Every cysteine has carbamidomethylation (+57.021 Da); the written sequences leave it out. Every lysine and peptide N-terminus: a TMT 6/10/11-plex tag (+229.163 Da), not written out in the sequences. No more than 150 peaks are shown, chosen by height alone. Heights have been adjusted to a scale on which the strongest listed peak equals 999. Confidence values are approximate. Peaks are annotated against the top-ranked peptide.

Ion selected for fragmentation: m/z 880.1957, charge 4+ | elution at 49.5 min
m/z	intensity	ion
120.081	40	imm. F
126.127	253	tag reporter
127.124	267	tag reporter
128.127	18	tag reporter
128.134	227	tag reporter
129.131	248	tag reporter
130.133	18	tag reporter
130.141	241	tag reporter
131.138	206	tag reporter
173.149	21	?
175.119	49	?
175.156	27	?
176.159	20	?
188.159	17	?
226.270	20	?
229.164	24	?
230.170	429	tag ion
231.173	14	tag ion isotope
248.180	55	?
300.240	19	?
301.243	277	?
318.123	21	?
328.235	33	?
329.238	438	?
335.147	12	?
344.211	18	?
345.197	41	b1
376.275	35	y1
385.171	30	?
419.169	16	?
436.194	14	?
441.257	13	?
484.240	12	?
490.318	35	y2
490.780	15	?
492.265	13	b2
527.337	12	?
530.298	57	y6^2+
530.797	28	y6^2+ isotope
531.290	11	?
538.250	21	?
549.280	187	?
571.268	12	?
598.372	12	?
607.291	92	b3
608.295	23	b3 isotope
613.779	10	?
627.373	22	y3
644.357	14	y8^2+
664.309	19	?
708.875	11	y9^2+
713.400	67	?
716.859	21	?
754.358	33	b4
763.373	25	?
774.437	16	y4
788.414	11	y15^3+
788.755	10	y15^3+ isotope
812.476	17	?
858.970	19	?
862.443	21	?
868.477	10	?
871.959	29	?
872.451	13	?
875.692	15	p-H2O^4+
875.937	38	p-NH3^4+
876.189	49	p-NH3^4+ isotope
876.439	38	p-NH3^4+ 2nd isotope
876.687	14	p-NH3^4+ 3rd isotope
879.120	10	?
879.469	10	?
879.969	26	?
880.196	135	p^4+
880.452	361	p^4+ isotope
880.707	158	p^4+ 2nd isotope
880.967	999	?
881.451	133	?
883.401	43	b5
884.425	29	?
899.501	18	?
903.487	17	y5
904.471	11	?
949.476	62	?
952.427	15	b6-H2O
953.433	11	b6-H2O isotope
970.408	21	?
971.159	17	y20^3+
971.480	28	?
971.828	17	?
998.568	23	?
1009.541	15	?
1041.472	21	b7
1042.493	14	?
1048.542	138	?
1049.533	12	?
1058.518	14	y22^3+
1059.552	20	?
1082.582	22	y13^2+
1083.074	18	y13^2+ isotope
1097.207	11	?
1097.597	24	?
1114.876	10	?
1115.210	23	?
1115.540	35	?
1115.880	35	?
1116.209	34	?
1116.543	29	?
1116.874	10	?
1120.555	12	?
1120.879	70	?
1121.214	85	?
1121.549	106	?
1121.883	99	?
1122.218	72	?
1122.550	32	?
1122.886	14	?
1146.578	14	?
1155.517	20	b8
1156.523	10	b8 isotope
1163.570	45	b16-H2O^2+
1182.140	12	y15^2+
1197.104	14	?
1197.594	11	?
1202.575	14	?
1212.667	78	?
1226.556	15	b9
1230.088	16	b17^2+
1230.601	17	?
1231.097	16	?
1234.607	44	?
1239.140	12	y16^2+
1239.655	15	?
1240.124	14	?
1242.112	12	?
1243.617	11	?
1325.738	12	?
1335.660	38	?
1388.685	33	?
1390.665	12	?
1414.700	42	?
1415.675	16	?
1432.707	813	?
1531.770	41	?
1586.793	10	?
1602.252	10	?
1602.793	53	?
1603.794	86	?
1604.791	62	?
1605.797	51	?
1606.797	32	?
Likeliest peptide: DFDFESANAQFNKEEIDREFHNK
Probability: 0.99
Modified residues: only the fixed ones; Elemental formula: C148[13C]12H236N37[15N]3O49; Calculated mass: 3516.7518 Da; From protein: Protein LSM14 homolog A (LSM14A, Q8ND56); Species: Homo sapiens; Residues the ladder does not order: S6-A7, F11-E14, I16-D17

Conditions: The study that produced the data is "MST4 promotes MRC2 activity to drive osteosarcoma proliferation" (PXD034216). The biological source of the sample is Homo sapiens. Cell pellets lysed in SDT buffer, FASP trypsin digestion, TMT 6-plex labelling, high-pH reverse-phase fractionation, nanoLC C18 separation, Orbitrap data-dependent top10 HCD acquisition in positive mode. Sample conditions: strain: SaOS-2; material: osteosarcoma cells; tmt mix: MST4 overexpression and empty vector control, three replicates each. The protease used was trypsin. Data were collected with HCD fragmentation on Orbitrap Fusion.